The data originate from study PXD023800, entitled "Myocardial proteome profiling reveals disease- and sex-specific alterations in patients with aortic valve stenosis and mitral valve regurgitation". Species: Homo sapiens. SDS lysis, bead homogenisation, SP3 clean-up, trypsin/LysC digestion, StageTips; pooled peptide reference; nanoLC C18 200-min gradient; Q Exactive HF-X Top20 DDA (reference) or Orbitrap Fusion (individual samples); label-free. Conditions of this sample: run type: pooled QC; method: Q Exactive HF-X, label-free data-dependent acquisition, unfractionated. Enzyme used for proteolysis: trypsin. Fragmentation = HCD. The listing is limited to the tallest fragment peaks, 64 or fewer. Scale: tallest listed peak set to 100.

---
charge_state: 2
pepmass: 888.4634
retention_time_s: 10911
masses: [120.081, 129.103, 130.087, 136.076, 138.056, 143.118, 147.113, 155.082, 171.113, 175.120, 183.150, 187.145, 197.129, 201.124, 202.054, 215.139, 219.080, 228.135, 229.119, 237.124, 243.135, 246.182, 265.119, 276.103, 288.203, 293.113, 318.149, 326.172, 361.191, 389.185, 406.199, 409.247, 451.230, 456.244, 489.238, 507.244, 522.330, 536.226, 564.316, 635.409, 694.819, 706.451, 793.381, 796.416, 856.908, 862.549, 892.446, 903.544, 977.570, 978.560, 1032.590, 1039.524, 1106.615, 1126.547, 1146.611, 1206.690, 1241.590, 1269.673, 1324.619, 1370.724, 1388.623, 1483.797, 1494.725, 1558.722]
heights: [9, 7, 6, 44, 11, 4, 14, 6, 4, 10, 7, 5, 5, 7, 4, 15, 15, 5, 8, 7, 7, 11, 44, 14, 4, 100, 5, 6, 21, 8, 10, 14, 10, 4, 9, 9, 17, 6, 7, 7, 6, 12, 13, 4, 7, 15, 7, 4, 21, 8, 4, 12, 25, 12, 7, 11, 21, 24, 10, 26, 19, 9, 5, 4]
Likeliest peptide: YEITYEDGVAILYVK, probability 99%
PTMs: none
Molecular formula: C84H126N16O26
Error: +5.2 ppm
Backbone bonds with an ion: 12 of 14
Ions assigned: 129.103 y1-H2O | 130.087 y1-NH3 | 136.076 Y immonium | 143.118 internal-VA-CO | 147.113 y1 | 171.113 internal-VA | 187.145 internal-IT-CO | 197.129 internal-IT-H2O | 215.139 internal-IT | 228.135 internal-GVA | 243.135 internal-EI | 246.182 y2 | 265.119 a2 | 293.113 b2 | 406.199 b3 | 409.247 y3 | 489.238 b4-H2O | 507.244 b4 | 522.330 y4 | 635.409 y5 | 706.451 y6 | 862.549 y8 | 977.570 y9 | 1106.615 y10 | 1269.673 y11 | 1370.724 y12 | 1483.797 y13